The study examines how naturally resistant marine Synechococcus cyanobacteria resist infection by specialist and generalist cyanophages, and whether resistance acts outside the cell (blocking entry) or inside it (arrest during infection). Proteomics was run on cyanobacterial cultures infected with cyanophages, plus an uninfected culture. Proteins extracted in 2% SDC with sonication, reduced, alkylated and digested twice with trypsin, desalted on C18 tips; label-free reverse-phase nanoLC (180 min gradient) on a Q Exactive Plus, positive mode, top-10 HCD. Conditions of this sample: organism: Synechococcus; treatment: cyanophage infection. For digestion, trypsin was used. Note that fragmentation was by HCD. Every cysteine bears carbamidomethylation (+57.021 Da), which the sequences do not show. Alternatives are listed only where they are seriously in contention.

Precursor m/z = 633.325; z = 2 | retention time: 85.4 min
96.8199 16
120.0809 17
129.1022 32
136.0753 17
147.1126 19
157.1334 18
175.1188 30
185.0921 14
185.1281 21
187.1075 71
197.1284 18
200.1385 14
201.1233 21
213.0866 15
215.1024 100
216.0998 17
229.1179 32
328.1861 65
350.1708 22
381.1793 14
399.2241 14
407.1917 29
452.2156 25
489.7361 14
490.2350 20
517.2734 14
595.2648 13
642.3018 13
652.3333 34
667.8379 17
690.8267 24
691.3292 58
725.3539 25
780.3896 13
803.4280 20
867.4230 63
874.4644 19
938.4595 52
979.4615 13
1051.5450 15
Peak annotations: y1 +K = 147.1126 | y3 +M[+15.9949]S = 381.1793 | y4 +A = 452.2156 | y6 +SL = 652.3333 | y7 +Q = 780.3896 | y8 +S = 867.4230 | y9 +A = 938.4595 | y10 +L = 1051.5450 | b2 +DV = 215.1024 | b3 +L = 328.1861 | b4 +A = 399.2241 | y1-H2O = 129.1022 | y8-CH4SO = 803.4280 | y9-CH4SO = 874.4644 | y10-H2O++ = 517.2734 | a2 = 187.1075 | LA-CO internal = 157.1334 | LA internal = 185.1281 | SL internal = 201.1233 | SQ internal = 216.0998
Putative peptide: DVLASQSLAM[+15.9949]SK (prob. 0.99)
Modifications: oxidation on M10
Formula: C52H92N14O20S
Monoisotopic mass: 1264.6333 Da
Explained intensity: 61%
Cleavages seen: 8 of 11
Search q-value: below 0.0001
Precursor neutral mass: 1264.635 Da